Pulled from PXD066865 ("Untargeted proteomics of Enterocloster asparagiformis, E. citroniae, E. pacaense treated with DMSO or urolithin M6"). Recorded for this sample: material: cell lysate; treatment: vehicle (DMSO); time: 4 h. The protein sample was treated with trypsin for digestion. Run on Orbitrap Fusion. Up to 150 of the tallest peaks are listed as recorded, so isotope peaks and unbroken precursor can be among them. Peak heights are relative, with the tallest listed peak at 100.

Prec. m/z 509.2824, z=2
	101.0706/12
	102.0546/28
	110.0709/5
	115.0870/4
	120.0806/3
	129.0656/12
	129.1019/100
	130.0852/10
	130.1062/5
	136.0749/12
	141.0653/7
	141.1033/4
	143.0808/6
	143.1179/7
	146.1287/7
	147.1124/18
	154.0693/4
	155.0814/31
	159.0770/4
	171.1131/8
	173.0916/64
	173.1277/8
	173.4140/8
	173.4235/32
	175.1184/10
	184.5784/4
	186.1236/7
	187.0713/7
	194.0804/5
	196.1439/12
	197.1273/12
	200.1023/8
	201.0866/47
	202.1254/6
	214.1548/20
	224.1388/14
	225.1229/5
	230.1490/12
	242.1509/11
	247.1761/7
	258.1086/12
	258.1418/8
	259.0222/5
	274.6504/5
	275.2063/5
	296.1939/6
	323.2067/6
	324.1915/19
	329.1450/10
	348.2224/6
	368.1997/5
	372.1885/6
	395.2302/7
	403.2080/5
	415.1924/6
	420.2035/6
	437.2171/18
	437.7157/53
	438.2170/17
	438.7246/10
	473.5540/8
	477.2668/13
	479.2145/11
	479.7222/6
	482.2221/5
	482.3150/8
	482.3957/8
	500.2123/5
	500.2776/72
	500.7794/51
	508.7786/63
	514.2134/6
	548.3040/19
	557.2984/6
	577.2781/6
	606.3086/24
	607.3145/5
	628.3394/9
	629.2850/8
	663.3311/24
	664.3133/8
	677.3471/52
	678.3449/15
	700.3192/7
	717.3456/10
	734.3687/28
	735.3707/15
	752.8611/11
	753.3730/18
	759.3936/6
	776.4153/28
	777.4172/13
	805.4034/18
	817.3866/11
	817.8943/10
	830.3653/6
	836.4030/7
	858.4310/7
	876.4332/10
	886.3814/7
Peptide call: AGLLEGSGK[Carboxymethyl]K
Certainty: low, 60%
Also possible: none of these (low, 40%)
Neutral mass: 1016.550 Da
Annotation:
a2 101.0706
imm E 102.0546
b2 129.0656
y1-H2O 129.1019
y1-NH3 130.0852
y1-H2O isotope 130.1062
y1 147.1124
a3 214.1548
b3-H2O 224.1388
b3 242.1509
y4 477.2668
p-H2O 2+ 500.2776
p-H2O 2+ isotope 500.7794
b7 628.3394
y6 663.3311
y7-NH3 759.3936
y7 776.4153
y7 isotope 777.4172